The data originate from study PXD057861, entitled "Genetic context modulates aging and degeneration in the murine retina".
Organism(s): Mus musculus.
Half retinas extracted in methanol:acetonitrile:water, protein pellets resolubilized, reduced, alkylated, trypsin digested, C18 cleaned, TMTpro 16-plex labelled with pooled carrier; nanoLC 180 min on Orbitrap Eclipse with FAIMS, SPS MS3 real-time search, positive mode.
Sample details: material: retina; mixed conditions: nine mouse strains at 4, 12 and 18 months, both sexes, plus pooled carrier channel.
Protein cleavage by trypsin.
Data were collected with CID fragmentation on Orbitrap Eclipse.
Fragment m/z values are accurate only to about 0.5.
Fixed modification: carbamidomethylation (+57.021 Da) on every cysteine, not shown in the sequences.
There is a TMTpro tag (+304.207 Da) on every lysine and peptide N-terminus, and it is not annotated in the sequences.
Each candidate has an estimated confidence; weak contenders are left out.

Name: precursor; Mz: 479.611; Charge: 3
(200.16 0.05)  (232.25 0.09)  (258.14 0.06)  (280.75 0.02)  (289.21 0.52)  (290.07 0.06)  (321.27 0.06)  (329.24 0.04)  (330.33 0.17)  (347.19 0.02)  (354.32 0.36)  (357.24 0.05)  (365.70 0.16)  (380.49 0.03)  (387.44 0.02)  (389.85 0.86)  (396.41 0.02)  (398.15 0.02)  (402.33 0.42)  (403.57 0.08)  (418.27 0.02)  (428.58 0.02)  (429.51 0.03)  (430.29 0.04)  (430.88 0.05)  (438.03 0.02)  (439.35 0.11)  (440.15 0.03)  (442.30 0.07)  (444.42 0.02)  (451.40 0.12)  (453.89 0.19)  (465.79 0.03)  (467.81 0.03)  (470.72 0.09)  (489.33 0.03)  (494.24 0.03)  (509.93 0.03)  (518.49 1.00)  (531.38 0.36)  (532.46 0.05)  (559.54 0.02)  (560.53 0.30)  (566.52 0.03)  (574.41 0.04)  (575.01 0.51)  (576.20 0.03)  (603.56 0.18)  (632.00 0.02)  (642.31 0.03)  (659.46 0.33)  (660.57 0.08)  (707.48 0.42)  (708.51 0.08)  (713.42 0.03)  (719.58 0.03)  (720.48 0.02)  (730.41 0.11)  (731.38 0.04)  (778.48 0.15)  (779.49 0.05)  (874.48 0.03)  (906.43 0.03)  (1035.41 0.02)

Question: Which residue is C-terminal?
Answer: R, arginine.

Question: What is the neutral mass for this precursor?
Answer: 1435.811 Da, found by subtracting 1.00728 from the m/z and multiplying the difference by 3.

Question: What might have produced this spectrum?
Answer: LAAFAQELGGR, 99%

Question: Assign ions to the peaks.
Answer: 232.25 is y2, 289.21 is y3, 330.33 is y6 2+, 354.32 is b4 2+, 365.70 is y7 2+, 389.85 is b5 2+, 402.33 is y4, 418.27 is b1, 439.35 is y8 2+, 453.89 is b6 2+, 489.33 is b2, 518.49 is b7 2+, 531.38 is y5, 560.53 is b3, 575.01 is b8 2+, 603.56 is b9 2+, 632.00 is b10 2+, 659.46 is y6, 660.57 is y6 M+1, 707.48 is b4, 708.51 is b4 M+1, 713.42 is y7-NH3, 730.41 is y7, 731.38 is y7 M+1, 778.48 is b5, 779.49 is b5 M+1

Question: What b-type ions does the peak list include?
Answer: b1, b2, b3, b4, b5, b6, b7, b8, b9 and b10.

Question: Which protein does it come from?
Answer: Vacuolar protein sorting-associated protein 51 homolog (Vps51, Q3UVL4), residues 337 to 347.